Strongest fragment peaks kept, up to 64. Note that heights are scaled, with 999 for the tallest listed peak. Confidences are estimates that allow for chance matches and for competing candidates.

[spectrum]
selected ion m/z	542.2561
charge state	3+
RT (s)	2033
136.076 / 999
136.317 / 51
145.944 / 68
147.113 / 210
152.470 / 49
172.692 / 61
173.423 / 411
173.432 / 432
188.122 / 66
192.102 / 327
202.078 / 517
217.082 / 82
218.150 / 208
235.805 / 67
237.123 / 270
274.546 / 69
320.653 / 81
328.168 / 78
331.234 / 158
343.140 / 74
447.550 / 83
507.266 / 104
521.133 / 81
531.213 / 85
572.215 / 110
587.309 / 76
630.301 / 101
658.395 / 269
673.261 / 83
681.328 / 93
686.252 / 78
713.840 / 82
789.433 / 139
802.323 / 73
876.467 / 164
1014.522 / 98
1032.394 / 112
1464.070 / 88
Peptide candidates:
  YTTDMHSMPMVLAK (high)
Chemical formula: C70H113N17O21S3
Theoretical neutral mass: 1623.7459 Da
Bonds covered: 8 of 13
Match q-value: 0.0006
Protein: Nebulin isoform X1 (LOC100194727, A0ABM3DPL0)
Residues: 3162-3175
Organism: Salmo salar
Residues the ladder does not order: Y1-T3, D4-M5, P9-V11
Identified fragments:
136.08 → Imm-Y
147.11 → y(1)
217.08 → internal TD
218.15 → y(2)
237.12 → a(2)
328.17 → internal PMV
331.23 → y(3)
507.27 → y(9)^2
630.30 → y(11)^2
658.40 → y(6)
789.43 → y(7)
876.47 → y(8)

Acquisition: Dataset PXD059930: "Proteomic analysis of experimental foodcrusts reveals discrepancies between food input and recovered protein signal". Enzymatic digestion was performed using trypsin. The mass spectrometer used was Orbitrap Fusion, with HCD as the fragmentation method.